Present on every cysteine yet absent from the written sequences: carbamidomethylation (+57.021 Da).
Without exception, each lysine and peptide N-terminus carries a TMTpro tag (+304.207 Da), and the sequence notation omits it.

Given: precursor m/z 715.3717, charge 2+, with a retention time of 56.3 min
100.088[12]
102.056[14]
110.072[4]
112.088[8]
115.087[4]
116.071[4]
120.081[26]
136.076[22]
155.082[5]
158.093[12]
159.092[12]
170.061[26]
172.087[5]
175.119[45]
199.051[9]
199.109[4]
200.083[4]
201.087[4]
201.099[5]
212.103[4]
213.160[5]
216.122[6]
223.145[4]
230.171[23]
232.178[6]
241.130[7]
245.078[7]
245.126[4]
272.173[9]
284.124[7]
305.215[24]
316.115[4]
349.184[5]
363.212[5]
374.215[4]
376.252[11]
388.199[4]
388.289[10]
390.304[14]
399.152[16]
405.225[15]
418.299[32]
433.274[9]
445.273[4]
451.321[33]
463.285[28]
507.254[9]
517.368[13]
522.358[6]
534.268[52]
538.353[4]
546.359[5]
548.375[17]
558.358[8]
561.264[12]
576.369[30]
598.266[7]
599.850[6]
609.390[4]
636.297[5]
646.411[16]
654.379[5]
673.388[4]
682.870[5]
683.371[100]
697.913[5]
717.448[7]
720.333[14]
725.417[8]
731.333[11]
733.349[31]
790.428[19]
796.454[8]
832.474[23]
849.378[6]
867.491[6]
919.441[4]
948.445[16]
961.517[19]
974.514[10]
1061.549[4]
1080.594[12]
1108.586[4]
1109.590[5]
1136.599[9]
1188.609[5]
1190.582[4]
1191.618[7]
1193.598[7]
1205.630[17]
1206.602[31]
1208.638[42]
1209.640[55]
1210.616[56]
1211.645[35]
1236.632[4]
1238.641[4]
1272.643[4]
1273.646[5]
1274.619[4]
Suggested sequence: IVEADEFM[Oxidation]R (high, 99%)
Calculated monoisotopic mass: 1428.7244 Da; Backbone bonds with an ion: 8 of 8; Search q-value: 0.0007; Order taken from the database: none
Ions assigned:
175.119	y1
598.266	y4
418.299	b1
517.368	b2
646.411	b3
717.448	b4
832.474	b5
961.517	b6
1108.586	b7
158.093	y1-NH3
405.225	y3-CH4SO
534.268	y4-CH4SO
720.333	y6-CH4SO
849.378	y7-CH4SO
948.445	y8-CH4SO
1191.618	b8-CH4SO
390.304	a1
1080.594	a7
683.371	precursor-CH4SO^2+
102.056	E immonium
112.088	R-NH3 immonium
120.081	F immonium
305.215	intact tag
1109.590	b7 iso1

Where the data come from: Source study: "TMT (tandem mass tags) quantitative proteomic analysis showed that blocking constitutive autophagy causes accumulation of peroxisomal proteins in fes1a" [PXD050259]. Organism: Arabidopsis thaliana. The sample: material: seedlings; medium: MS solid medium. The proteins were cleaved with trypsin. How were the spectra acquired? On Q Exactive HF, using HCD.